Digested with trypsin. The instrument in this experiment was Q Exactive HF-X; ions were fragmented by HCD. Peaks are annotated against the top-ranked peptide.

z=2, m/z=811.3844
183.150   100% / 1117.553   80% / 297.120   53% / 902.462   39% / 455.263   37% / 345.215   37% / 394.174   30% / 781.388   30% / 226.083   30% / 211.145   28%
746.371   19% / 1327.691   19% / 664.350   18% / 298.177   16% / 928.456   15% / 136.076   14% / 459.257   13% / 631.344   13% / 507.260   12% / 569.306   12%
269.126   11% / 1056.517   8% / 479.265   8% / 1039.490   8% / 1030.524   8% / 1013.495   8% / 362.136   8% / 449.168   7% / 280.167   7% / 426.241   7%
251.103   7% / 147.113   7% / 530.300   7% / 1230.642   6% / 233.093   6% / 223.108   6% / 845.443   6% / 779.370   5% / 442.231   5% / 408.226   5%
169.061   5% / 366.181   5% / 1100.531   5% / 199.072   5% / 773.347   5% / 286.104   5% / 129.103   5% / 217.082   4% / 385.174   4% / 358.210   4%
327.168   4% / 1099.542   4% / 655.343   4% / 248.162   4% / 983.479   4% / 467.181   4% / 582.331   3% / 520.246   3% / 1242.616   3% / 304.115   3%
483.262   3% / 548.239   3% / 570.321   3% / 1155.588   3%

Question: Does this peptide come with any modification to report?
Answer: None.

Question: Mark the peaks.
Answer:
147.113 → y1 +K
358.210 → y3 +PN
455.263 → y4 +P
569.306 → y5 +N
781.388 → y7 +PD
928.456 → y8 +F
1056.517 → y9 +Q
1155.588 → y10 +V
1242.616 → y11 +S
251.103 → b2 +YS
467.181 → b4 +ES
129.103 → y1-H2O
1039.490 → y9-NH3
520.246 → y9-NH3++
233.093 → b2-H2O
362.136 → b3-H2O
449.168 → b4-H2O
548.239 → b5-H2O
223.108 → a2
286.104 → internal SES-H2O
304.115 → internal SES
136.076 → Y immonium

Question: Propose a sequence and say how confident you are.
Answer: {"YSESVQFPDNPPNK": 0.99}

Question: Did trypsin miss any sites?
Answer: Zero missed sites.

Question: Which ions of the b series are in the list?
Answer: b2 and b4.

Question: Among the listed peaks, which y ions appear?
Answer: y1, y3, y4, y5, y7, y8, y9, y10 and y11.

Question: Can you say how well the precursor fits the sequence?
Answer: Using the theoretical m/z of 811.3783, one obtains an error of +7.5 ppm.